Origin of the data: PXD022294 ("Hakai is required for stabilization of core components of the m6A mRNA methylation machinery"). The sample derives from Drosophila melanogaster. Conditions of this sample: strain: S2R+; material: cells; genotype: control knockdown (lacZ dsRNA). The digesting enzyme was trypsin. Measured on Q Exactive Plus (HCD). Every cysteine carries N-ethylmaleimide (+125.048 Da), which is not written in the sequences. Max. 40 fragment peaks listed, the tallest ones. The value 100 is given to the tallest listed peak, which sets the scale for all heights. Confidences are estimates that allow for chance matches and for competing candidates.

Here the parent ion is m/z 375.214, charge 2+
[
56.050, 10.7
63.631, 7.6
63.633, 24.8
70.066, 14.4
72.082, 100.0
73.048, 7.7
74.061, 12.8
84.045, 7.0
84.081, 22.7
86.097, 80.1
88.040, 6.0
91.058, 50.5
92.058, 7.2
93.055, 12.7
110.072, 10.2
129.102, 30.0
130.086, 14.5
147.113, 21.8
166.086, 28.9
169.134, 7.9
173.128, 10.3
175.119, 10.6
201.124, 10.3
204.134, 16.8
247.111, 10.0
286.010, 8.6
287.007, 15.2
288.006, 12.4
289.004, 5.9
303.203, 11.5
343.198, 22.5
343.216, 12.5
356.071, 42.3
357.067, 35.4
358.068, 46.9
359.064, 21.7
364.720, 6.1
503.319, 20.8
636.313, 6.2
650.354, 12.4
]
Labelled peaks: 147.11 [y1 +K]; 204.13 [y2 +G]; 303.20 [y3 +V]; 503.32 [y5 +TV]; 650.35 [y6 +M(ox)]; 247.11 [b2 +VM(ox)]; 129.10 [y1-18]; 130.09 [y1-17]; 343.22 [precursor-64^2]; 72.08 [V immonium]; 74.06 [T immonium]; 84.08 [K-17 immonium]
Proposed sequence: VM(ox)TVVGK 0.99
Mods: oxidation on M2
Formula: C32H60N8O10S
Calculated mass: 748.4153 Da
Bonds covered: 5 of 6
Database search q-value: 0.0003
Protein match: Replication factor C subunit 1 (Gnf1, P35600)
Location: 267-273
Order not fixed by the main ion series: T3-V4